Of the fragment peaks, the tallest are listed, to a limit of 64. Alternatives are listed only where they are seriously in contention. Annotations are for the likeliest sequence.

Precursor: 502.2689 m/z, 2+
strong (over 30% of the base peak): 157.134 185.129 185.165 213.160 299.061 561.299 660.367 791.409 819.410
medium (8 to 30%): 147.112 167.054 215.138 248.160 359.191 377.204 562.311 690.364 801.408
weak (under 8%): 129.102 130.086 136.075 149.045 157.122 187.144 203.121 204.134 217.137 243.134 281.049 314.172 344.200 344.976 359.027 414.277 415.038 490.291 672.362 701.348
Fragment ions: 147.112 [y1 +K] | 248.160 [y2 +T] | 377.204 [y3 +E] | 490.291 [y4 +L] | 690.364 [y6 +EA] | 819.410 [y7 +E] | 185.129 [b2 +AL] | 314.172 [b3 +E] | 129.102 [y1-H2O] | 130.086 [y1-NH3] | 359.191 [y3-H2O] | 672.362 [y6-H2O] | 801.408 [y7-H2O] | 157.134 [a2]
Top candidate: ALEEALETK (prob. 99%)
PTMs: none
Formula: C43H74N10O17
Precursor error: -0.1 ppm
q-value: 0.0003
From protein: Myosin-10 (MYH10, A0A8C0LXI3)
Order not fixed by the main ion series: A1-L2, E4-A5
Probably mixed in: VIMVGSGGVGK [z=2] - 204.134 [y2] | 213.160 [b2] | 344.200 [b3] | 561.299 [y7] | 660.367 [y8] | 791.409 [y9]

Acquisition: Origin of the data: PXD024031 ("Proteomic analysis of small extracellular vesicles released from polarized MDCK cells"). Organism(s): Canis lupus familiaris. The digestion used trypsin. The data come from Q Exactive.